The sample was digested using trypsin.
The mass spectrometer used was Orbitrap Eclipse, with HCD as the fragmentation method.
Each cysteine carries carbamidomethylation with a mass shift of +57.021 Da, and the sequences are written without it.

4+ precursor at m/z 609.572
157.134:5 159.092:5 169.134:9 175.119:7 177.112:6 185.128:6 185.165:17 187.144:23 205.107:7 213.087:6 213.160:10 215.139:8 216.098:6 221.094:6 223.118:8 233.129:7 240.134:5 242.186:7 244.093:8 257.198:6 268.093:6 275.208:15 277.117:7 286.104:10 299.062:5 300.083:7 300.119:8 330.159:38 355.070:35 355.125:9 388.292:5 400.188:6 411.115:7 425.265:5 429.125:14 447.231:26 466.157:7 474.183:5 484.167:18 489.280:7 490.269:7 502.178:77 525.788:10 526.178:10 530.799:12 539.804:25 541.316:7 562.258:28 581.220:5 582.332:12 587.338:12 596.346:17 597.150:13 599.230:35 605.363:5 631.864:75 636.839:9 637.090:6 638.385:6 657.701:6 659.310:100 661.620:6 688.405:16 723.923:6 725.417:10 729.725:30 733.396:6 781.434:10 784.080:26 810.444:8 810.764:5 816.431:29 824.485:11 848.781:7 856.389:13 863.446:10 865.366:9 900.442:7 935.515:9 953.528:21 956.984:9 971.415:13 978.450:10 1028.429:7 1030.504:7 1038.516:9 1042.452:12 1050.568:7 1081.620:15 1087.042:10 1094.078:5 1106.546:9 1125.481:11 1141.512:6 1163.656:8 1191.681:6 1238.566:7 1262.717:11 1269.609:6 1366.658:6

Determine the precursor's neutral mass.
2434.259 Da. Working: subtract the proton mass 1.00728 from the m/z, then multiply by 4.

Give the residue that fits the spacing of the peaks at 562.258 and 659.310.
The two peaks differ by 97.052; this matches proline (P), residue mass 97.053.

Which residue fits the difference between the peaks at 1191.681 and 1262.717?
Subtraction gives 71.036, which matches the residue mass of alanine (A) (71.037).

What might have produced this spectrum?
VLADHARTITIALADGGTPDNTGR, 99%

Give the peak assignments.
y6 659.310
b12^2 631.864
y6^2 330.159
y5 562.258
y4 447.231
b10^2 539.804
b11^2 596.346
a2 185.165
b13^2 688.405
y9-18 856.389
y10-18 971.415
b10-18^2 530.799
y11-18 1042.452
b11-18^2 587.338
b12 1262.717
b2 213.160
b15^2 781.434
int ADG 244.093
y1 175.119
b9^2 489.280
b11 1191.681
int GGT 216.098
b14^2 723.923
y8-18^2 400.188

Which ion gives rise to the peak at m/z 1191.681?
Peak m/z 1191.681 -> b11: the first 11 residues (VLADHARTITI), charge 1+.